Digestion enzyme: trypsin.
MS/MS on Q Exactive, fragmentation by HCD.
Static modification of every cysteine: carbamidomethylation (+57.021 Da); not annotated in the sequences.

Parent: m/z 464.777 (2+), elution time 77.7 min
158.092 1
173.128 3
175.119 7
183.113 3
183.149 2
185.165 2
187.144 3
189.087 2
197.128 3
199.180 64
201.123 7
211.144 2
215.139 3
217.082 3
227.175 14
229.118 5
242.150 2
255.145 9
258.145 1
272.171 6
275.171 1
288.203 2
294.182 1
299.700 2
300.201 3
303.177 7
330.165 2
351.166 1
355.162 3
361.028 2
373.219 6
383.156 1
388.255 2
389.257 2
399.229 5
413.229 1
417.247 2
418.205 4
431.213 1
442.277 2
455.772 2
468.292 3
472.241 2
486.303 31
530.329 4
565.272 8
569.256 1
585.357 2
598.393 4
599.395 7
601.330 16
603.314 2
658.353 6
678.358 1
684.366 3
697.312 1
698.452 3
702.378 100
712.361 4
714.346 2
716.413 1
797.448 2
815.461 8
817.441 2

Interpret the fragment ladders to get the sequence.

A precursor at m/z 464.777 with charge 2+ means a neutral mass of 927.539 Da.

y ions read from the C-terminal end; the starting point is water plus a proton (19.018):
y1 175.119: +156.101 = R
y2 272.171: +97.052 = P
y3 373.219: +101.048 = T
y4 486.303: +113.084 = L/I
y5 601.330: +115.027 = D
y6 702.378: +101.048 = T
y7 815.461: +113.083 = L/I
Beyond the last y ion, up to the whole peptide (MH+): 113.09 = L/I

Match = LITDLTPR, mass (calc.) = 927.539 Da. The masses do not tell L from I, so that choice is not read from the ladders.

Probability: 99%
Labelled peaks: y_6 = 702.378; a_2 = 199.180; y_4 = 486.303; y_5 = 601.330; b_2 = 227.175; y_2-NH3 = 255.145; y_7 = 815.461; internal DL-CO = 201.123; y_1 = 175.119; y_2 = 272.171; y_3 = 373.219; internal DL = 229.118; y_7-H2O²⁺ = 399.229; internal IT = 215.139; y_4-H2O = 468.292; y_6-H2O = 684.366; internal IT-CO = 187.144; internal TD = 217.082; internal IT-H2O = 197.128; internal ITD = 330.165; parent-H2O²⁺ = 455.772; y_7-H2O = 797.448; internal TD-CO = 189.087; internal TDLT = 431.213; y_1-NH3 = 158.092